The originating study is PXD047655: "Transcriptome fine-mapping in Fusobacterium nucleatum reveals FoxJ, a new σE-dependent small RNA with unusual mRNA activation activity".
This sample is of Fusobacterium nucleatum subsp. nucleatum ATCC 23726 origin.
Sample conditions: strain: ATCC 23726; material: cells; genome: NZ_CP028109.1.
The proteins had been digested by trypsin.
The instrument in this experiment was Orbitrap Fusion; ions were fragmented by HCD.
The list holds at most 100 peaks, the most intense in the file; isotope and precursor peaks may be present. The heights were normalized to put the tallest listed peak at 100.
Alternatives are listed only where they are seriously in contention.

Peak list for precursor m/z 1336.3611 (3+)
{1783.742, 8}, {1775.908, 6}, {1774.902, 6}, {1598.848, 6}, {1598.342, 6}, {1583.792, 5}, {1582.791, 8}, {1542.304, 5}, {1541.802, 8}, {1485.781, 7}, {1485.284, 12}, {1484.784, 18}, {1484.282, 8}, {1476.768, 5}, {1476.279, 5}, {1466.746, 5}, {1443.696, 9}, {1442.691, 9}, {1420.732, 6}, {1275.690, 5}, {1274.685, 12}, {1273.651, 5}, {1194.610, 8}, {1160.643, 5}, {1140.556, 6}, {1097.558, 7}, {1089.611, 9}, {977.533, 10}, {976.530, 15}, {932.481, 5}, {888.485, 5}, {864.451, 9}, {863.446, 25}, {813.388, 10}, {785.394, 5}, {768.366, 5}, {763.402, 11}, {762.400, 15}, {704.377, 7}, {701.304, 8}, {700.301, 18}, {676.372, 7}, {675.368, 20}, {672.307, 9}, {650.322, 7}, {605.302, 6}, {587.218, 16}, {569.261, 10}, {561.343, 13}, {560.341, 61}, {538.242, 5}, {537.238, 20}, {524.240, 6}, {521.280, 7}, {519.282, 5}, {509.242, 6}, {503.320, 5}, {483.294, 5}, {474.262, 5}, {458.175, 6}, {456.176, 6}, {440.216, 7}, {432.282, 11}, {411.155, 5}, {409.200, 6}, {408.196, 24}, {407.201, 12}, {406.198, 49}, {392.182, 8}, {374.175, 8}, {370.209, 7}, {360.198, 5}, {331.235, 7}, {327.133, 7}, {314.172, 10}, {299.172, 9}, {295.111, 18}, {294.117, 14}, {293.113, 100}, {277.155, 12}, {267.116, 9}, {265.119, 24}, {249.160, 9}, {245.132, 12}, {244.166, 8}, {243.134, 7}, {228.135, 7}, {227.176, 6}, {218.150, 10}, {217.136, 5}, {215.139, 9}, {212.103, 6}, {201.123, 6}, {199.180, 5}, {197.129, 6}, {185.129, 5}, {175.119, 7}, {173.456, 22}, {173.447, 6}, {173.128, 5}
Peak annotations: 218.15 -> y2; 331.24 -> y3; 432.28 -> y4; 503.32 -> y5; 560.34 -> y6; 675.37 -> y7; 762.40 -> y8; 863.45 -> y9; 976.53 -> y10; 1089.61 -> y11; 1160.64 -> y12; 1274.69 -> y13; 1484.28 -> y28^2+; 293.11 -> b2; 406.20 -> b3; 537.24 -> b4; 700.30 -> b5; 813.39 -> b6; 201.12 -> y2-NH3; 1484.78 -> y15-NH3; 265.12 -> a2; 509.24 -> a4; 672.31 -> a5; 785.39 -> a6; 185.13 -> int. AL; 197.13 -> int. LT-H2O; 199.18 -> int. II-CO; 212.10 -> int. NP; 215.14 -> int. LT; 217.14 -> int. IM-CO; 227.18 -> int. II; 228.14 -> int. IN; 243.13 -> int. EI; 245.13 -> int. IM; 249.16 -> int. YI-CO; 267.12 -> int. MY-CO; 277.16 -> int. YI; 295.11 -> int. MY; 299.17 -> int. NAL; 374.18 -> int. EIM; 408.20 -> int. IMY; 521.28 -> int. IMYI; 294.12 -> b2 isotope; 407.20 -> b3 isotope; 409.20 -> int. IMY isotope; 538.24 -> b4 isotope; 561.34 -> y6 isotope; 676.37 -> y7 isotope; 701.30 -> b5 isotope; 763.40 -> y8 isotope; 864.45 -> y9 isotope; 977.53 -> y10 isotope; 1275.69 -> y13 isotope; 1485.78 -> y15-NH3 isotope
ID: YEIMYIINPTVLEEGREELVNQVNALLTSN[Deamidated]GATIAK - firm, 99%
Mods: deamidation on N30 | Elemental formula: C177H288N44O59S | Calculated mass: 4006.0609 Da | Explained intensity: 69% | Taxon: Fusobacterium nucleatum | Precursor neutral mass: 4006.061 Da